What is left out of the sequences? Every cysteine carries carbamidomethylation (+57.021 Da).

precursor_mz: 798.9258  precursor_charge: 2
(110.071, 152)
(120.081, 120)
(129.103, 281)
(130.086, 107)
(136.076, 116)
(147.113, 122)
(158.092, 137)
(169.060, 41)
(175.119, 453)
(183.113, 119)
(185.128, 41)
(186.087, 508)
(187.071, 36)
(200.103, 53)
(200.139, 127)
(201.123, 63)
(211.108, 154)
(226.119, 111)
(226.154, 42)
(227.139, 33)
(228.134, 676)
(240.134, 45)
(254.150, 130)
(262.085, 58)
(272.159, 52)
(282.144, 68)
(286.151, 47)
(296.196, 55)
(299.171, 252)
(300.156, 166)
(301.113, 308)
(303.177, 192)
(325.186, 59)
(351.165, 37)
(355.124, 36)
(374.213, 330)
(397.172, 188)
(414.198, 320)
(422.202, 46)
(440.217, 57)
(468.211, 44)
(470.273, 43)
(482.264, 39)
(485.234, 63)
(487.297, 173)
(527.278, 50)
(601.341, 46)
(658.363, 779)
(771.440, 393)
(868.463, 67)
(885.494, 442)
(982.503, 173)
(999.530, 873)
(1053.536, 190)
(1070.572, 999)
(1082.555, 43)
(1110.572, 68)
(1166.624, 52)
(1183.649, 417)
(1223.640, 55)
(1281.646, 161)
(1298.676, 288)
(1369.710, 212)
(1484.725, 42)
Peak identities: 175.119 = y1 +R, 303.177 = y2 +Q, 374.213 = y3 +A, 487.297 = y4 +L, 601.341 = y5 +N, 658.363 = y6 +G, 771.440 = y7 +L, 885.494 = y8 +N, 999.530 = y9 +N, 1070.572 = y10 +A, 1183.649 = y11 +L, 1298.676 = y12 +D, 1369.710 = y13 +A, 228.134 = b2 +IN, 299.171 = b3 +A, 414.198 = b4 +D, 527.278 = b5 +L, 1223.640 = b12, 158.092 = y1-NH3, 286.151 = y2-NH3, 470.273 = y4-NH3, 868.463 = y8-NH3, 982.503 = y9-NH3, 1053.536 = y10-NH3, 1166.624 = y11-NH3, 1281.646 = y12-NH3, 211.108 = b2-NH3, 282.144 = b3-NH3, 397.172 = b4-NH3, 200.139 = a2, 185.128 = int(LA), 186.087 = int(NA), 187.071 = int(AD), 200.103 = int(AQ), 300.156 = int(ADL), 301.113 = int(NAD)
Assignment: INADLANNLGNLAQR
ID confidence: high
Mods: none
Calculated mass: 1595.8380 Da

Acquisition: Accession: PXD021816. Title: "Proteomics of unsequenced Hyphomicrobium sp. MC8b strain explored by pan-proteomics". Species of origin: Hyphomicrobium sp. MC8b. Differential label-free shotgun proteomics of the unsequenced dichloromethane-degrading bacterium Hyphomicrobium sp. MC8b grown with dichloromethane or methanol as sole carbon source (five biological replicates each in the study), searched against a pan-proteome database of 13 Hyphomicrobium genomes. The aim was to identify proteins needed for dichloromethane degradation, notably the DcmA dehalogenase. Recorded for this sample: strain: MC8b; material: cells; medium: mineral minimal medium; time: exponential phase; genome: PRJEB40967. Proteolysis was carried out with trypsin. Source instrument: Q Exactive HF.